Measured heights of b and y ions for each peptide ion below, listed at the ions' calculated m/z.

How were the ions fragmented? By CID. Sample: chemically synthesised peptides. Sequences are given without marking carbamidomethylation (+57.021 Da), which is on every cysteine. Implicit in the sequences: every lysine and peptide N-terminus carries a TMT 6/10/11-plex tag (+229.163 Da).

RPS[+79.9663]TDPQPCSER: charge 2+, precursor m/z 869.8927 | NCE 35
304.162 3 y2
386.271 67 b1
388.671 2 y6++
391.194 3 y3
482.229 3 b6++
483.324 4 b2
494.711 2 y8++
545.235 18 y9++
546.258 6 b7++
551.224 8 y4
594.784 10 b8++
628.734 12 y10++
648.277 59 y5
650.322 8 b3
674.800 7 b9++
677.261 5 y11++
718.316 10 b10++
751.370 48 b4
776.336 17 y6
782.837 39 b11++
873.388 100 y7
963.450 3 b6
988.415 15 y8
1089.463 9 y9
1091.508 14 b7
1256.461 26 y10
1353.514 48 y11
1435.624 2 b10
1564.666 10 b11

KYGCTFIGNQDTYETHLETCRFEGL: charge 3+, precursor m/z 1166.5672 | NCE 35
441.711 2 y7++
465.234 2 y4
484.275 5 b4++
534.799 14 b5++
562.774 2 y9++
587.428 28 b1
608.333 34 b6++
621.336 6 y5
631.303 6 y10++
664.875 35 b7++
681.827 5 y11++
693.386 8 b8++
746.348 9 y12++
750.491 30 b2
781.366 12 y6
807.513 7 b3
814.437 27 b10++
827.880 8 y13++
871.950 80 b11++
878.404 27 y14++
882.414 43 y7
922.474 25 b12++
935.917 3 y15++
967.544 29 b4
1004.006 13 b13++
1011.456 77 y8
1056.968 12 y17++
1068.591 74 b5
1085.479 100 y18++
1119.051 20 b15++
1124.541 67 y9
1142.021 8 y19++
1187.581 40 b16++
1215.660 25 b6
1244.123 25 b17++
1261.599 40 y10
1266.079 4 y21++
1308.644 41 b18++
1328.744 34 b7
1359.168 7 b19++
1362.647 45 y11
1374.605 3 y23++
1385.765 13 b8
1439.183 6 b20++
1456.137 3 y24++
1491.690 21 y12
1499.808 13 b9
1517.234 4 b21++
1590.768 2 b22++
1627.867 14 b10
1654.753 15 y13
1655.289 7 b23++
1742.894 22 b11
1755.801 21 y14
1843.941 4 b12
1870.828 6 y15
1998.886 1 y16

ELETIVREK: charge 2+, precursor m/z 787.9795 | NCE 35
359.213 28 b1
376.276 35 y1
437.290 1 y5++
472.297 27 b2
487.813 9 y6++
505.318 16 y2
535.824 12 b7++
552.335 2 y7++
600.345 15 b8++
601.339 57 b3
608.877 100 y8++
661.419 13 y3
702.387 35 b4
760.488 27 y4
815.471 12 b5
873.572 15 y5
914.540 13 b6
974.620 51 y6
1070.641 6 b7
1103.662 33 y7
1199.683 23 b8
1216.746 32 y8

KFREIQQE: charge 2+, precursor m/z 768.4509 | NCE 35
475.241 2 y7++
510.324 20 b4++
566.866 21 b5++
587.428 20 b1
630.895 72 b6++
694.924 100 b7++
734.497 8 b2
802.405 11 y6
890.598 6 b3
949.474 19 y7
1019.640 4 b4
1132.724 8 b5
1260.783 9 b6

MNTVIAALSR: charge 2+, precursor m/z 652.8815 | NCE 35
262.151 4 y2
315.700 2 y6++
361.211 40 b1
375.235 6 y3
446.272 12 y4
475.254 30 b2
517.309 27 y5
576.301 45 b3
675.370 86 b4
729.462 32 y7
788.454 78 b5
830.509 34 y8
859.491 61 b6
930.528 99 b7
944.552 100 y9
1043.612 61 b8
1130.644 33 b9

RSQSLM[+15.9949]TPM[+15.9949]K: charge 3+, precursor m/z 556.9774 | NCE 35
310.686 20 y3++
376.276 20 y1
474.760 20 b6++
525.284 100 b7++
534.785 60 y7++
620.364 40 y3

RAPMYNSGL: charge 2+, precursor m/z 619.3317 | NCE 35
189.123 1 y2
276.155 4 y3
343.204 7 b4++
386.271 17 b1
390.198 2 y4
424.736 13 b5++
457.308 12 b2
481.758 34 b6++
525.274 28 b7++
553.262 5 y5
554.361 100 b3
684.302 1 y6
685.402 12 b4
781.355 13 y7
848.465 15 b5
852.392 12 y8
962.508 15 b6
1049.540 2 b7
1106.561 3 b8

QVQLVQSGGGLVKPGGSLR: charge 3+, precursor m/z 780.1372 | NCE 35
288.203 4 y2
293.669 1 y6++
358.229 20 b1
432.257 1 y4
457.297 13 b2
472.298 8 y7++
489.278 4 y5
521.832 8 y8++
578.374 6 y9++
585.356 26 b3
586.331 73 y6
606.885 8 y10++
635.396 9 y11++
663.906 14 y12++
698.440 39 b4
707.422 20 y13++
797.508 27 b5
820.986 20 y15++
877.528 100 y16++
925.567 17 b6
941.557 32 y17++
943.589 18 y7
954.078 3 b15++
982.588 6 b16++
991.091 46 y18++
1012.599 6 b7
1026.104 22 b17++
1042.657 15 y8
1069.620 5 b8
1082.646 21 b18++
1126.642 3 b9
1155.741 2 y9
1183.663 6 b10
1212.763 3 y10
1269.784 4 y11
1296.747 8 b11
1326.806 6 y12
1395.816 10 b12
1413.838 10 y13
1541.896 5 y14
1640.964 1 y15

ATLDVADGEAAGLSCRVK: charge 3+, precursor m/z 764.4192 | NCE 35
301.207 4 b1
376.276 9 y1
402.255 5 b2
475.344 5 y2
515.339 4 b3
524.810 2 y7++
560.329 4 y8++
595.847 30 y9++
630.366 36 b4
631.445 12 y3
660.369 2 y10++
688.880 100 y11++
729.434 13 b5
746.393 7 y12++
781.912 7 y13++
791.476 2 y4
800.472 8 b6
831.446 39 y14++
878.508 5 y5
888.959 10 y15++
908.957 8 b16++
915.498 37 b7
945.501 8 y16++
958.491 7 b17++
972.520 3 b8
991.592 2 y6
996.025 15 y17++
1048.614 7 y7
1101.562 7 b9
1119.651 4 y8
1172.600 2 b10
1190.688 3 y9
1243.637 1 b11
1300.658 2 b12
1376.752 3 y11

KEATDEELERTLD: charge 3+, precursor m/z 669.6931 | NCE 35
247.129 1 y2
294.218 3 b1++
358.739 24 b2++
394.258 10 b3++
444.781 9 b4++
502.295 80 b5++
502.748 45 y8++
504.278 14 y4
560.262 7 y9++
566.816 30 b6++
587.428 31 b1
610.786 11 y10++
631.337 100 b7++
633.320 9 y5
687.879 22 b8++
716.471 1 b2
746.404 14 y6
752.401 36 b9++
787.508 1 b3
830.451 3 b10++
875.447 9 y7
880.975 3 b11++
888.555 2 b4
937.517 1 b12++
1003.582 2 b5
1004.490 36 y8
1119.516 5 y9
1220.564 5 y10
1291.601 4 y11
1420.644 2 y12

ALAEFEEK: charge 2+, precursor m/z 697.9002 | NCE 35
301.207 41 b1
376.276 100 y1
391.218 6 y4++
414.291 49 b2
455.740 3 y5++
485.328 43 b3
491.258 4 y6++
505.318 56 y2
547.800 24 y7++
614.371 66 b4
634.361 41 y3
761.440 29 b5
781.429 64 y4
890.482 65 b6
910.472 48 y5
981.509 73 y6
1019.525 48 b7
1094.593 39 y7

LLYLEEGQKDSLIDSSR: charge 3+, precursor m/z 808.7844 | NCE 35
343.254 10 b1
349.183 30 y3
456.338 12 b2
464.210 4 y4
577.294 3 y5
619.402 13 b3
625.351 4 y9++
689.380 2 y10++
690.378 3 y6
717.891 36 y11++
732.486 13 b4
766.958 11 b9++
777.410 50 y7
782.412 14 y12++
824.472 32 b10++
846.934 8 y13++
861.528 14 b5
867.988 9 b11++
892.437 5 y8
903.476 10 y14++
924.530 16 b12++
981.072 9 b13++
985.007 13 y15++
990.571 15 b6
1038.585 100 b14++
1041.549 28 y16++
1047.592 3 b7
1082.101 2 b15++
1125.617 14 b16++
1175.651 2 b8
1434.775 1 y11
1734.968 2 b11